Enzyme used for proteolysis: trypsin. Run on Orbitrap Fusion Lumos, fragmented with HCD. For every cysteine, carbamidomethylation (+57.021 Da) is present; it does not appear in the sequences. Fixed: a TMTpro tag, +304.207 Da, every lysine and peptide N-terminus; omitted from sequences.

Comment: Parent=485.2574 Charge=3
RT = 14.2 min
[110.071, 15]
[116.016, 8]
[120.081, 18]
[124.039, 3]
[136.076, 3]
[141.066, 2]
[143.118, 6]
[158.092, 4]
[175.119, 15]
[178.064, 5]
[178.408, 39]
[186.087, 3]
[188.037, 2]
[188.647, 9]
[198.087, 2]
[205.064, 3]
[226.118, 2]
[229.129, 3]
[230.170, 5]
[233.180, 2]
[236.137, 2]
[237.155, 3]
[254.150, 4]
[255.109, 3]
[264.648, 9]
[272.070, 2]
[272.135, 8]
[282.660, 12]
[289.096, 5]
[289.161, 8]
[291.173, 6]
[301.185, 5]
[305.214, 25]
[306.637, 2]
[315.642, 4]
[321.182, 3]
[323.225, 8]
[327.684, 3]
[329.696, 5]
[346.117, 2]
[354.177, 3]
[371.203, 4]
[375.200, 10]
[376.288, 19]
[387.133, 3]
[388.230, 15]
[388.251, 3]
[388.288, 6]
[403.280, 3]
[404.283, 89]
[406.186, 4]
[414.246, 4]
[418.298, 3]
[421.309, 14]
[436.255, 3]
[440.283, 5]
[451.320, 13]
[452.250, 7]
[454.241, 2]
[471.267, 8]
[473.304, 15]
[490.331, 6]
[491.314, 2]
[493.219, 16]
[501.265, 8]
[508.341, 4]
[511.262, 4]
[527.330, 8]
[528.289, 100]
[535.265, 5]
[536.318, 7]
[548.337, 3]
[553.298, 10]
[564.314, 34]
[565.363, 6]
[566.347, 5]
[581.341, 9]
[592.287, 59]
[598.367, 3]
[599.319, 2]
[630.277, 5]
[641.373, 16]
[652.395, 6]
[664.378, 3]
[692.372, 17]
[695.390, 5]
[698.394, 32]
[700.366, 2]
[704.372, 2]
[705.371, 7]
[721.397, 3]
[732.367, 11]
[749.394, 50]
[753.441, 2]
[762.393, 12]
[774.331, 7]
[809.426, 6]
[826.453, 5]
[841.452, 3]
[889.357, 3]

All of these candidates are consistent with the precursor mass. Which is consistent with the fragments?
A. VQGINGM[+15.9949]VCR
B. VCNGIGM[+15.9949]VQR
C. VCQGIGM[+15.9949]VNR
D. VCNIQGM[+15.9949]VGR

(C)
b and y ion matches: 2 for A, 3 for B, 11 for C and 4 for D.

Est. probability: 99%
Peaks accounted for:
  158.092 y1-NH3
  175.119 y1
  272.135 y2-NH3
  289.161 y2
  305.214 whole tag
  346.117 internal-CQG
  371.203 y3-NH3
  376.288 a1
  388.230 y3
  404.283 b1
  471.267 y4-CH4SO
  528.289 y5-CH4SO
  535.265 y4
  536.318 a2
  564.314 b2
  592.287 y5
  641.373 y6-CH4SO
  664.378 a3
  692.372 b3
  698.394 y7-CH4SO
  705.371 y6
  721.397 a4
  732.367 b4-NH3
  749.394 b4
  762.393 y7
  826.453 y8-CH4SO